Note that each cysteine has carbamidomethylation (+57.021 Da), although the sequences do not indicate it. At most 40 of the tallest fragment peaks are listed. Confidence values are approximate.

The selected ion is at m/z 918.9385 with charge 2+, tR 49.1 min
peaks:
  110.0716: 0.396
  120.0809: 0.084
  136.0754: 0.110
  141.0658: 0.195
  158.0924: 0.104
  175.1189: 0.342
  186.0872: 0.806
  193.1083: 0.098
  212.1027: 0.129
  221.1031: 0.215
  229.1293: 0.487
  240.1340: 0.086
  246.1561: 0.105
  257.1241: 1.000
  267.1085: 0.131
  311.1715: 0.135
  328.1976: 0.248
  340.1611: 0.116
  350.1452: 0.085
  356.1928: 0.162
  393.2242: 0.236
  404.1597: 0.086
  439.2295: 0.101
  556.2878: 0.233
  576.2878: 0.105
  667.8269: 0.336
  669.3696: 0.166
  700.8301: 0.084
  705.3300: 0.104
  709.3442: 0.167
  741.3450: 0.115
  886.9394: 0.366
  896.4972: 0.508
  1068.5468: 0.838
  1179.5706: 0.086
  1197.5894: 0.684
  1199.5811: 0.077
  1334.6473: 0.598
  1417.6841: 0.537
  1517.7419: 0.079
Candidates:
  GGAAVM[+15.9949]HEGDNLLYFAR | almost certain
Modifications: oxidation on M6
Elemental formula: C80H121N23O25S
Calculated mass: 1835.8625 Da
Mass error: -0.0 ppm
Residues the ladder does not order: G1-A3, G9-D10, N11-L12
Labelled peaks: immonium H = 110.0716, immonium F = 120.0809, immonium Y = 136.0754, a3 = 158.0924, y1 = 175.1189, b3 = 186.0872, y2-NH3 = 229.1293, y2 = 246.1561, b4 = 257.1241, internal HE = 267.1085, a5 = 328.1976, b5 = 356.1928, y3 = 393.2242, b6-CH4SO = 439.2295, y4 = 556.2878, b7-CH4SO = 576.2878, y11^2+ = 667.8269, y5 = 669.3696, b8-CH4SO = 705.3300, y12-CH4SO^2+ = 709.3442, y12^2+ = 741.3450, p-CH4SO^2+ = 886.9394, y7 = 896.4972, y9 = 1068.5468, y10-H2O = 1179.5706, y10 = 1197.5894, y11 = 1334.6473, y12-CH4SO = 1417.6841

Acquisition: The material is from Synechococcus elongatus PCC 7942 = FACHB-805. Protease for the digest: trypsin. What were the spectra measured on? Q Exactive.